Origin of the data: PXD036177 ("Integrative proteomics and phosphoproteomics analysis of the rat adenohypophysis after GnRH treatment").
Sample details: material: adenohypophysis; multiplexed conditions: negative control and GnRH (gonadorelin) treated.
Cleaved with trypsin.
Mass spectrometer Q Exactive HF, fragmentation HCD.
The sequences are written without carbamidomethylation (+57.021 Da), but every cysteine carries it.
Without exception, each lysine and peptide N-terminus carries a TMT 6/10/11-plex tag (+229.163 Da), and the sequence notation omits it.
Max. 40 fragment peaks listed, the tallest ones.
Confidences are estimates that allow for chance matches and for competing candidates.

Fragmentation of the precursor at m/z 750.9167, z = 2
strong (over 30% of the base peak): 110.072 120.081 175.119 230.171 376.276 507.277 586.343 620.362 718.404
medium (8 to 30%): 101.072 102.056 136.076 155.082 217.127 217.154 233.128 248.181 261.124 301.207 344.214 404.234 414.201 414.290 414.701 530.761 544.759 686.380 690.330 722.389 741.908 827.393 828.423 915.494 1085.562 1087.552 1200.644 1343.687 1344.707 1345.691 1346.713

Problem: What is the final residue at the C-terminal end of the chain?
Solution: R = arginine.

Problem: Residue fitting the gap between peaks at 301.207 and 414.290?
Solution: The gap equals 113.083 and corresponds to leucine or isoleucine (L/I), which has a residue mass of 113.084.

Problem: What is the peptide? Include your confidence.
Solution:
* ALGDLEQEIQR, probability 99%

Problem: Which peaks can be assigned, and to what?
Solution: 230.171 [intact tag], 175.119 [y1+], 586.343 [b4+], 915.494 [y7+], 301.207 [b1+], 1085.562 [b8+], 102.056 [E immonium], 1087.552 [y9+], 414.290 [b2+], 1200.644 [y10+], 741.908 [precursor-H2O++], 101.072 [Q immonium]

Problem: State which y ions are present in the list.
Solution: y1, y7, y9 and y10.

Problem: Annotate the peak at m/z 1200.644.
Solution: That peak, m/z 1200.644, is y10+: the last 10 residues (LGDLEQEIQR), charge 1+.

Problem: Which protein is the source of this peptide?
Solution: Multimerin 2 (Mmrn2, A0A8I6GHU7), residues 788 to 798; it is shared, with other genes numbering 1.